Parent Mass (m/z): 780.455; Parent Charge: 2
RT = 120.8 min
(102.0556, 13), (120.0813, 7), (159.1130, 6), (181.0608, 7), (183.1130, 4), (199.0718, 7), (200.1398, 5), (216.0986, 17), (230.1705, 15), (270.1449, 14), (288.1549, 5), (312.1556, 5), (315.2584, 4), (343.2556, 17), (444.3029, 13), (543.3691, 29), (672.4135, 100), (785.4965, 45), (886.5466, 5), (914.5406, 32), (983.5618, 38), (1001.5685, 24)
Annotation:
343.2556  b1+
444.3029  b2+
543.3691  b3+
672.4135  b4+
785.4965  b5+
914.5406  b6+
1001.5685  b7+
983.5618  b7-H2O+
315.2584  a1+
886.5466  a6+
216.0986  TN internal
270.1449  SVT-H2O internal
288.1549  SVT internal
102.0556  imm E
230.1705  tag ion
Best match: [+229.1629]-ITVELESVTNLL, 0.99
Mods: a TMT 6/10/11-plex tag on the N-terminus
Calculated mass: 1558.9021 Da
Share of listed intensity explained: 90%
Protein's organism: Danio rerio
Precursor neutral mass: 1558.895 Da
Order taken from the database: V8-L12

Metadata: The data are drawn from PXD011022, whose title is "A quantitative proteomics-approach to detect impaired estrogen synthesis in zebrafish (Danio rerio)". Origin (species): Danio rerio. Recorded for this sample: material: liver; time: 21 days exposure. Protease used: trypsin. Recorded on Q Exactive.